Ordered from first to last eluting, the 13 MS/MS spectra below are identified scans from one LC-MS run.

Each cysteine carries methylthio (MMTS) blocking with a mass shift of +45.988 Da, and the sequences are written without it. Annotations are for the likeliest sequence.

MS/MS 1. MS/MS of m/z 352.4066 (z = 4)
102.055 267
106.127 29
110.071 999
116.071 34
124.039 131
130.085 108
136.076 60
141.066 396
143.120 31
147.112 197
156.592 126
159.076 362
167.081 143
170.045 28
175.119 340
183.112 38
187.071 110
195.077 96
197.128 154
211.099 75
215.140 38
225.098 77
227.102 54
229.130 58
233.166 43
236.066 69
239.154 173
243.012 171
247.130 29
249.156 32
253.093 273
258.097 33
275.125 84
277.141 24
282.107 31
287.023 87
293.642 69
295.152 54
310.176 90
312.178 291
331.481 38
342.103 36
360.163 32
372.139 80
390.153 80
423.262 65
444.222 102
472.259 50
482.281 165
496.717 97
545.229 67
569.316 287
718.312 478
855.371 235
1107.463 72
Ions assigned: 102.055 (E immonium), 110.071 (H immonium), 156.592 (y2^2), 159.076 (a2), 175.119 (y1), 187.071 (b2), 225.098 (DH-28 internal), 247.130 (HH-28 internal), 253.093 (DH internal), 275.125 (HH internal), 295.152 (y2-17), 312.178 (y2), 331.481 (y8^3), 390.153 (DHH internal), 482.281 (y4), 496.717 (y8^2), 545.229 (y9-18^2), 569.316 (y5), 718.312 (y6), 855.371 (y7), 1107.463 (y9)
Call: GEIDHHCSGLHR (confidence 0.99)
Modifications: only the fixed ones
Observed mass: 1405.597 Da
Residues whose order the peaks leave open: G1-E2, G9-L10

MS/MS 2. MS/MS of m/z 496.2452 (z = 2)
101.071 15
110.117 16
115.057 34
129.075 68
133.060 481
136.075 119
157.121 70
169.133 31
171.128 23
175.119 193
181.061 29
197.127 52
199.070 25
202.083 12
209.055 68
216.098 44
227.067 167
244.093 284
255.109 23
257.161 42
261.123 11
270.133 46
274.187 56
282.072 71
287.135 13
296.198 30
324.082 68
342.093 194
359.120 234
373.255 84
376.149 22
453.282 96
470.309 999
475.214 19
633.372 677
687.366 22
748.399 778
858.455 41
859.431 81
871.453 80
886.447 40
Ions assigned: 101.071 (Q immonium), 136.075 (Y immonium), 169.133 (PV-28 internal), 175.119 (y1), 197.127 (PV internal), 216.098 (a2), 227.067 (b2-17), 244.093 (b2), 257.161 (y2-17), 261.123 (YP internal), 274.187 (y2), 296.198 (PVV internal), 342.093 (b3-17), 359.120 (b3), 373.255 (y3), 376.149 (DYP internal), 453.282 (y4-17), 470.309 (y4), 633.372 (y5), 748.399 (y6), 858.455 (y7-18), 859.431 (y7-17)
Call: DQDYPVVR (confidence 0.99)
Modifications: none
Observed mass: 990.476 Da
Residues whose order the peaks leave open: D1-Q2

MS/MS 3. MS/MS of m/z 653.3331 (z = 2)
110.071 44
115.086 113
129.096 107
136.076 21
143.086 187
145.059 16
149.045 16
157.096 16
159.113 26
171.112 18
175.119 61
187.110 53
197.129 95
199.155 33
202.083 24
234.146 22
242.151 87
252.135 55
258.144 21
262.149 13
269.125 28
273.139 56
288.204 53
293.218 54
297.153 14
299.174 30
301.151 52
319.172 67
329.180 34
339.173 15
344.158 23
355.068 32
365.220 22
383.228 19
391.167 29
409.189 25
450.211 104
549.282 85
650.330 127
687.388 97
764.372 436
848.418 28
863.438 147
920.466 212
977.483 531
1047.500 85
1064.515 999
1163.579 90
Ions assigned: 115.086 (a2), 145.059 (SG internal), 157.096 (GV internal), 171.112 (AV internal), 175.119 (y1), 202.083 (SGG internal), 242.151 (b3), 258.144 (AVS internal), 262.149 (y2), 301.151 (VSGG internal), 319.172 (y3), 329.180 (b4), 450.211 (y4), 549.282 (y5), 650.330 (y6), 764.372 (y7), 863.438 (y8), 920.466 (y9), 977.483 (y10), 1047.500 (y11-17), 1064.515 (y11), 1163.579 (y12)
Call: AAVSGGVNTVMGSR (confidence 0.99)
Modifications: none
Observed mass: 1304.652 Da
Residues whose order the peaks leave open: none

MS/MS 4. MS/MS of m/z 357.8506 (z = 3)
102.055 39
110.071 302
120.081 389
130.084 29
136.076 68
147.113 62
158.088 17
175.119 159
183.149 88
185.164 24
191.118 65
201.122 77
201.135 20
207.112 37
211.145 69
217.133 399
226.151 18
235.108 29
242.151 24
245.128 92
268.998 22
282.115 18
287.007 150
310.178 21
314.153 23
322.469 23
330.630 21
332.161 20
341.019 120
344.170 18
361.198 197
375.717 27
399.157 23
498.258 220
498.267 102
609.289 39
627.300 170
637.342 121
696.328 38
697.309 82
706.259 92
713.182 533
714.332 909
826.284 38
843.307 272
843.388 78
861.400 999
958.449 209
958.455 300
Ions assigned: 102.055 (E immonium), 110.071 (H immonium), 120.081 (F immonium), 175.119 (y1), 183.149 (a2), 207.112 (FS-28 internal), 211.145 (b2), 217.133 (PF-28 internal), 235.108 (FS internal), 245.128 (PF internal), 314.153 (y4^2), 332.161 (PFS internal), 344.170 (y2-17), 361.198 (y2), 498.258 (y3), 609.289 (y4-18), 627.300 (y4), 696.328 (y5-18), 697.309 (y5-17), 714.332 (y5), 843.388 (y6-18), 861.400 (y6), 958.455 (y7)
Call: IPFSEHWR (confidence 0.99)
Modifications: none
Observed mass: 1070.530 Da
Residues whose order the peaks leave open: none

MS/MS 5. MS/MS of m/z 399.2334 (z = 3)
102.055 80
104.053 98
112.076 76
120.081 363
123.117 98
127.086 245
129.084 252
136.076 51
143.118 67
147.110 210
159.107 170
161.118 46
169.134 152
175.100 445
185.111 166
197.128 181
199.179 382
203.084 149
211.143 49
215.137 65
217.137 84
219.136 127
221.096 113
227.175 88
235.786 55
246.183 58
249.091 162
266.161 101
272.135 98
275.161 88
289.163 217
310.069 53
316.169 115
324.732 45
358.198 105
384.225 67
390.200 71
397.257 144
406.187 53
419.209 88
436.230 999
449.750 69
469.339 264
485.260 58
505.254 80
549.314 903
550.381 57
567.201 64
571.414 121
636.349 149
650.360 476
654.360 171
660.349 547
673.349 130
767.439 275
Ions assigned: 102.055 (E immonium), 104.053 (M immonium), 199.179 (a2), 227.175 (b2), 384.225 (y6^2), 397.257 (y3), 449.750 (y7^2), 485.260 (y8^2), 636.349 (y5-18), 654.360 (y5), 767.439 (y6)
Call: LLAMLEQHKI (confidence 0.99)
Modifications: none
Observed mass: 1194.678 Da
Residues whose order the peaks leave open: E6-Q7, H8-I10

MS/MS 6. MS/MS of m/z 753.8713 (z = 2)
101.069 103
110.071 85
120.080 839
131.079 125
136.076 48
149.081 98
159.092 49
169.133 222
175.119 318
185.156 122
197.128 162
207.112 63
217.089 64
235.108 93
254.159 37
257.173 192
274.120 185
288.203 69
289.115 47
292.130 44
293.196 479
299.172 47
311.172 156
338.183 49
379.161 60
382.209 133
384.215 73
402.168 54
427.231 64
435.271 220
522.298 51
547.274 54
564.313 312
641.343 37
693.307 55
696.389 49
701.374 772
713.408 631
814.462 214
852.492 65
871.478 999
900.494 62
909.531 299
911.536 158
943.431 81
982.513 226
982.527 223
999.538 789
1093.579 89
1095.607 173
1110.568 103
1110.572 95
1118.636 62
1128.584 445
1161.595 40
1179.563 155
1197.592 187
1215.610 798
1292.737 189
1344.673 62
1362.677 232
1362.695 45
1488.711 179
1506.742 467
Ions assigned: 101.069 (Q immonium), 110.071 (H immonium), 120.080 (F immonium), 175.119 (y1), 207.112 (SF-28 internal), 235.108 (SF internal), 274.120 (b3-18), 288.203 (y2), 292.130 (b3), 299.172 (QGI internal), 379.161 (b4), 435.271 (y3), 564.313 (y4), 701.374 (y5), 814.462 (y6), 871.478 (y7), 943.431 (b9), 982.513 (y8-17), 999.538 (y8), 1110.568 (y9-18), 1128.584 (y9), 1197.592 (y10-18), 1215.610 (y10), 1344.673 (y11-18), 1362.677 (y11), 1506.742 (precursor)
Call: GSFSEQGIHEFLR (confidence 0.99)
Modifications: none
Observed mass: 1505.728 Da
Residues whose order the peaks leave open: G1-S2

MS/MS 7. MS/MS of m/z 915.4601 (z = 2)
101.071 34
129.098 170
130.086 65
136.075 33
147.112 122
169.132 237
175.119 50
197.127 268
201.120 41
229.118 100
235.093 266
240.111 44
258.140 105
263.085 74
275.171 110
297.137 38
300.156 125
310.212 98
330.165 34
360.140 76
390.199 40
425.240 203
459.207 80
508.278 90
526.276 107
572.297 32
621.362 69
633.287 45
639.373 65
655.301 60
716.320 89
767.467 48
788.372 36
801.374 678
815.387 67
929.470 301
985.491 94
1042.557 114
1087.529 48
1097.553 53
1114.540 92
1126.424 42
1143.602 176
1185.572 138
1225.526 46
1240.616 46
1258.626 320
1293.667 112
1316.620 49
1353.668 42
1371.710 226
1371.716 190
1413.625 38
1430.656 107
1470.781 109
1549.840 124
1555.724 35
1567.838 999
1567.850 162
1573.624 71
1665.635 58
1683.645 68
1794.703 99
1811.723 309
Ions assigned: 101.071 (Q immonium), 130.086 (y1-17), 147.112 (y1), 169.132 (PV-28 internal), 197.127 (PV internal), 229.118 (LD internal), 235.093 (a2), 258.140 (y2-17), 263.085 (b2), 275.171 (y2), 310.212 (IPV internal), 330.165 (LDT internal), 360.140 (b3), 390.199 (y3), 425.240 (PVLD internal), 459.207 (b4), 572.297 (b5), 633.287 (y5), 639.373 (PVLDTI internal), 788.372 (b7), 801.374 (y7), 929.470 (y8), 1042.557 (y9), 1143.602 (y10), 1240.616 (y11-18), 1258.626 (y11), 1293.667 (b12-18), 1371.710 (y12), 1470.781 (y13), 1549.840 (y14-18), 1555.724 (b14), 1567.838 (y14)
Call: CIPVLDTIKPANEDQK (confidence 0.99)
Modifications: only the fixed ones
Observed mass: 1828.906 Da
Residues whose order the peaks leave open: C1-I2, P10-A11, N12-E13

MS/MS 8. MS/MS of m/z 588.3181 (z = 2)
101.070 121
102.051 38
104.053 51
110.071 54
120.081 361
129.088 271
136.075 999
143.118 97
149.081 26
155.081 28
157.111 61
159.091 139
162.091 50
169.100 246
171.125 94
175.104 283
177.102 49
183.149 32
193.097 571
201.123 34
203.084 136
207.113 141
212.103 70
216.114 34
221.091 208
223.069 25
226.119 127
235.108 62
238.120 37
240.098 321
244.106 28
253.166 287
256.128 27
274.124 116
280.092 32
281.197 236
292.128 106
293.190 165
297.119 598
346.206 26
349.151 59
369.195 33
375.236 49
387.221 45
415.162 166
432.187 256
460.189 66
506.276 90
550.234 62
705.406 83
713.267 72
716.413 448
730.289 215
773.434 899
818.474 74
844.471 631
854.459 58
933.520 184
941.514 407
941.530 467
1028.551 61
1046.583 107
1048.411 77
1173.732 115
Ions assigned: 104.053 (M immonium), 120.081 (F immonium), 207.113 (a2), 226.119 (PAG internal), 235.108 (b2), 238.120 (SPA-18 internal), 256.128 (SPA internal), 375.236 (y3), 387.221 (y7^2), 506.276 (y4), 716.413 (y6), 773.434 (y7), 844.471 (y8), 941.530 (y9), 1028.551 (y10)
Call: FSPAGPIMSIR (confidence 0.99)
Modifications: none
Observed mass: 1174.622 Da
Residues whose order the peaks leave open: P6-I7, S9-R11

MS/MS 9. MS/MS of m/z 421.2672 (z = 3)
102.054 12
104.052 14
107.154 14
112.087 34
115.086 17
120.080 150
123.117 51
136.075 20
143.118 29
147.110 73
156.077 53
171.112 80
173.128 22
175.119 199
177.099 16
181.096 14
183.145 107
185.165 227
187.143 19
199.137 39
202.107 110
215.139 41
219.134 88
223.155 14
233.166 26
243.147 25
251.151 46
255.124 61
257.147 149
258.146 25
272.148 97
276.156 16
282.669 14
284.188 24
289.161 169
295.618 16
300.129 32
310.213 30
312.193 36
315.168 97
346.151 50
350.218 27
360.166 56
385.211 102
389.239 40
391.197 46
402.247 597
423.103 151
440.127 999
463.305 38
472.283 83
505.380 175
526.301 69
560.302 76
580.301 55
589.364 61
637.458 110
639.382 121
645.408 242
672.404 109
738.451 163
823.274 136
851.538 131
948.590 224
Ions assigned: 147.110 (y1), 185.165 (a2), 258.146 (y2-18), 276.156 (y2), 389.239 (y3), 526.301 (y4), 639.382 (y5), 738.451 (y6), 851.538 (y7), 948.590 (y8)
Call: VLTPLVLHIEK (confidence 0.99)
Modifications: none
Observed mass: 1260.780 Da
Residues whose order the peaks leave open: V1-T3

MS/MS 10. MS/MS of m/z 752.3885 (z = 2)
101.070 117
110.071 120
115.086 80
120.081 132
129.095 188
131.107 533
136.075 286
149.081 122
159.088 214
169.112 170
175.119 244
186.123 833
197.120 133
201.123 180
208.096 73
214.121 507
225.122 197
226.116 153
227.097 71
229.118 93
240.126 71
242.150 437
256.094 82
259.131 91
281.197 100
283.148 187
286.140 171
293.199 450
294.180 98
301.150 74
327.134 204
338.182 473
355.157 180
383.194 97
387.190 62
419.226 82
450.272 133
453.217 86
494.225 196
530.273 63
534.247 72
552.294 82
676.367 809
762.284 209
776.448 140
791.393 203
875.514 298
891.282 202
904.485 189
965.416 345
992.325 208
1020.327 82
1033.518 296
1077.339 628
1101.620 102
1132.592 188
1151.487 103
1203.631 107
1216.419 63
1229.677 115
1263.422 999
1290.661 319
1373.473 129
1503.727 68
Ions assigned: 120.081 (F immonium), 186.123 (a2), 214.121 (b2), 286.140 (EGV internal), 294.180 (y2), 301.150 (b3), 355.157 (b4-17), 383.194 (PEGV internal), 387.190 (y7-18^2), 450.272 (y4), 676.367 (y6), 791.393 (y7), 904.485 (y8), 1033.518 (y9), 1132.592 (y10), 1203.631 (y11), 1290.661 (y12)
Call: NVSAVEIDPEGVFK (confidence 0.99)
Modifications: none
Observed mass: 1502.762 Da
Residues whose order the peaks leave open: N1-V2, P9-E10, G11-V12, F13-K14

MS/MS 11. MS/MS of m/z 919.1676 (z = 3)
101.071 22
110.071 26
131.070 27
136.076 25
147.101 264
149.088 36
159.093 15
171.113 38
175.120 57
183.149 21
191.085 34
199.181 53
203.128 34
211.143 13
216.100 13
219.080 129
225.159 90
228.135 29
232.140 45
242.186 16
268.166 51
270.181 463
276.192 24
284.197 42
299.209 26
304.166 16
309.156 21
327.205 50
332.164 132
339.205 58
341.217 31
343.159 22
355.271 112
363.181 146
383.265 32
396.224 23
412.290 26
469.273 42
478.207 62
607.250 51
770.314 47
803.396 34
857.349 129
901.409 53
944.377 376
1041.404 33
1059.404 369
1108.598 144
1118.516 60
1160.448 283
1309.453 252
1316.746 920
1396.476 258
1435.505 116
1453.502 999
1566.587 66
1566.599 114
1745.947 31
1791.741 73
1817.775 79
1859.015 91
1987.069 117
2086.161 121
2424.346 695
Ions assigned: 101.071 (Q immonium), 175.120 (y1), 191.085 (a2), 219.080 (b2), 268.166 (b3-64), 304.166 (a3), 332.164 (b3), 339.205 (PLQ internal), 341.217 (LQV internal), 396.224 (QGPL internal), 1316.746 (y12), 1745.947 (y16), 1859.015 (y17), 1987.069 (y18), 2086.161 (y19), 2424.346 (y22)
Call: M(+15.99)ALPLQVQIQSVDPPRPVAEQGPLR (confidence 0.90)
Modifications: oxidation on M1
Observed mass: 2754.481 Da
Residues whose order the peaks leave open: M1-A2, P4-Q6, Q10-D13, P14-L24

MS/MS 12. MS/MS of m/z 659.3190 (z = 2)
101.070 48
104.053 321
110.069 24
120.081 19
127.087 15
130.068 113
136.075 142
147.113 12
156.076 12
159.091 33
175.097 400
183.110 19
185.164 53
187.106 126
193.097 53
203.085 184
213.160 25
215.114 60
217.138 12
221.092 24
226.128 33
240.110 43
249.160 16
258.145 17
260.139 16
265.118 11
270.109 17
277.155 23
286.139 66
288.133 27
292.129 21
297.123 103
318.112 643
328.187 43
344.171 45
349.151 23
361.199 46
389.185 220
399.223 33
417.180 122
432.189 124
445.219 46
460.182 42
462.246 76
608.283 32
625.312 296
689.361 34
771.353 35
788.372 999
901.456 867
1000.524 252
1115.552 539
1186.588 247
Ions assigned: 104.053 (M immonium), 136.075 (Y immonium), 159.091 (W immonium), 185.164 (VI-28 internal), 203.085 (b2), 213.160 (VI internal), 249.160 (IY-28 internal), 260.139 (TW-28 internal), 265.118 (YT internal), 277.155 (IY internal), 286.139 (ADV internal), 288.133 (TW internal), 318.112 (b3), 328.187 (DVI internal), 344.171 (y2-17), 361.199 (y2), 389.185 (a4), 399.223 (ADVI internal), 417.180 (b4), 445.219 (y3-17), 462.246 (y3), 608.283 (y4-17), 625.312 (y4), 771.353 (y5-17), 788.372 (y5), 901.456 (y6), 1000.524 (y7), 1115.552 (y8), 1186.588 (y9)
Call: MADVIYYTWR (confidence 0.99)
Modifications: none
Observed mass: 1316.623 Da
Residues whose order the peaks leave open: W9-R10

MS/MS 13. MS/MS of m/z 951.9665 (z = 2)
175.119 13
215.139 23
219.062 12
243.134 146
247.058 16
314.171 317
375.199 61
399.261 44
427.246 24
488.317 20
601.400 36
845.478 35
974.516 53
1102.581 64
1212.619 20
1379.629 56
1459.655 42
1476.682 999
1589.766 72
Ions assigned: 175.119 (y1), 215.139 (a2), 219.062 (PC-28 internal), 243.134 (b2), 247.058 (PC internal), 314.171 (b3), 488.317 (y4), 601.400 (y5), 845.478 (y7), 974.516 (y8), 1102.581 (y9), 1212.619 (y10-18), 1379.629 (y11), 1459.655 (y12-17), 1476.682 (y12), 1589.766 (y13)
Call: LEALPCQQEEDLLSLR (confidence 0.99)
Modifications: only the fixed ones
Observed mass: 1901.918 Da
Residues whose order the peaks leave open: L1-E2, C6-Q7, E10-D11, L13-L15

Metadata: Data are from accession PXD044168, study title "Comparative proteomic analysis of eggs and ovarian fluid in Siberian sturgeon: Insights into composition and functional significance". Sample organism: Acipenser baerii. Comparative proteomic study of eggs and ovarian fluid collected from the same five hormonally stimulated Siberian sturgeon females in the spawning season. The aim was to characterise the protein composition of both materials and identify differentially abundant proteins and their functions. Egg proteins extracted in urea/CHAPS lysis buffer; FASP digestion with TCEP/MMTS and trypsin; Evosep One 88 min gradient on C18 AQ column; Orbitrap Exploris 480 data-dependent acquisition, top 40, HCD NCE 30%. Digest: trypsin. Acquisition instrument: Orbitrap Exploris 480.